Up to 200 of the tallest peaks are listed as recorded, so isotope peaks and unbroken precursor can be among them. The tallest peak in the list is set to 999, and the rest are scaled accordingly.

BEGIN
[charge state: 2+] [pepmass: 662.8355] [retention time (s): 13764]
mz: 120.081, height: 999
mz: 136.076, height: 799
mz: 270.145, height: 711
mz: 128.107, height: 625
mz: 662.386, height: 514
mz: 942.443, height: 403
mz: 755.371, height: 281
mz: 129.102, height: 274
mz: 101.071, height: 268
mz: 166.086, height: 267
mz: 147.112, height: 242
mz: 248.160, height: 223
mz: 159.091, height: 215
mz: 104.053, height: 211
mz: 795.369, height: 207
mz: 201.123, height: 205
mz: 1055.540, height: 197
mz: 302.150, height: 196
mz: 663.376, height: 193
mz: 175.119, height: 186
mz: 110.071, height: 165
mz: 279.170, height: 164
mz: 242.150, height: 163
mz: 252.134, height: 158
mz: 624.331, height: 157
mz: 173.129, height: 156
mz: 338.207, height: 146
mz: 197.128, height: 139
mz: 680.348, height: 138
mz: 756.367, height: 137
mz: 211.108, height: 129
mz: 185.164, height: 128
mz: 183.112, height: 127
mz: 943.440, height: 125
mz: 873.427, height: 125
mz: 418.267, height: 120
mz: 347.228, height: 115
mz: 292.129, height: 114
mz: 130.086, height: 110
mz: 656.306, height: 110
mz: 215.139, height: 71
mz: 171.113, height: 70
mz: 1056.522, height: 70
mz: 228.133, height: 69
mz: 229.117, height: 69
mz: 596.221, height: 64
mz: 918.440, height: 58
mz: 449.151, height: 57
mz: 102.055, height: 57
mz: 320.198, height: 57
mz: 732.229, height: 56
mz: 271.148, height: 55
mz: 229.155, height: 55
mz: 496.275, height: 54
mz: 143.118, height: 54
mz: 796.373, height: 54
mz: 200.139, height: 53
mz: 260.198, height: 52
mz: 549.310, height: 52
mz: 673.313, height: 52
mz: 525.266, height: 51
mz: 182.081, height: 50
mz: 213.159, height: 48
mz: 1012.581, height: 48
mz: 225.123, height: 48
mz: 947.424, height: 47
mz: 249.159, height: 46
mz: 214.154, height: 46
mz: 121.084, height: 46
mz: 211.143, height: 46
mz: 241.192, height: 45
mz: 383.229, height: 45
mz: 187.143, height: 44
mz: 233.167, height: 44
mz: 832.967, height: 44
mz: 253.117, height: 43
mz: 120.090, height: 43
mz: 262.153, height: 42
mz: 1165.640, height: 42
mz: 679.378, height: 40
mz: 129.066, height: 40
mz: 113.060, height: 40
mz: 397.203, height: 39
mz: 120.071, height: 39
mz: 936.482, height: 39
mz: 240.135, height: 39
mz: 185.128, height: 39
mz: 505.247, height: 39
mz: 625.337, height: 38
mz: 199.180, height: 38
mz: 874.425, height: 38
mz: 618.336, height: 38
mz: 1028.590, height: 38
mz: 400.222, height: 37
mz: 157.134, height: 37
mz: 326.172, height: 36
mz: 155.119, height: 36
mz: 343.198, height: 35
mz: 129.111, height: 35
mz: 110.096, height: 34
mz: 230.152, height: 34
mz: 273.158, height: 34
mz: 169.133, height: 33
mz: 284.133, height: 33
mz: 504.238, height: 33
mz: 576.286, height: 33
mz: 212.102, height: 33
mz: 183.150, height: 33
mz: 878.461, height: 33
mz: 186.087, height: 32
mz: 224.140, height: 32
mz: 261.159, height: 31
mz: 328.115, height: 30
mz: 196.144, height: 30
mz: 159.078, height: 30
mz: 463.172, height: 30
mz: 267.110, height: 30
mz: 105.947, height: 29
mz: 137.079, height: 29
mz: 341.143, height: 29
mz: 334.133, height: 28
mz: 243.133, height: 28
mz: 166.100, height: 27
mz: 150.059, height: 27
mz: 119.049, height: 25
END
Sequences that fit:
#1 (ac)-LNIFDMMAVTK | near certain
Modified residues: acetylation on the N-terminus
Elemental formula: C59H97N13O17S2
Calculated mass: 1323.6567 Da
Precursor error: -0.2 ppm
Bonds covered: 9 of 10
Protein's organism: Homo sapiens
Order not fixed by the main ion series: L1-N2
Peaks accounted for: 147.11 y1 | 248.16 y2 | 347.23 y3 | 418.27 y4 | 549.31 y5 | 680.35 y6 | 795.37 y7 | 942.44 y8 | 1055.54 y9 | 270.15 b2 | 383.23 b3 | 129.10 y1-H2O | 130.09 y1-NH3 | 230.15 y2-H2O | 576.29 y10-H2O++ | 252.13 b2-H2O | 253.12 b2-NH3 | 128.11 a1 | 242.15 a2 | 143.12 int(AV-CO) | 171.11 int(AV) | 173.13 int(VT-CO) | 183.11 int(VT-H2O) | 200.14 int(NI-CO) | 201.12 int(VT) | 228.13 int(NI) | 233.17 int(IF-CO) | 261.16 int(IF) | 449.15 int(DMMA) | 104.05 imm. M | 120.08 imm. F | 121.08 imm. F isotope | 129.11 a1 isotope | 271.15 b2 isotope | 796.37 y7 isotope | 943.44 y8 isotope

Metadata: The sample comes from Homo sapiens. Conditions of this sample: strain: OVISE; material: cultured cells; genotype: ARID1A mutant with tet-inducible wild-type ARID1A; treatment: vehicle (DMSO); time: 96 h; medium: RPMI 1640 with 10% fetal calf serum. Proteolytic enzyme: trypsin. Fragmentation: HCD.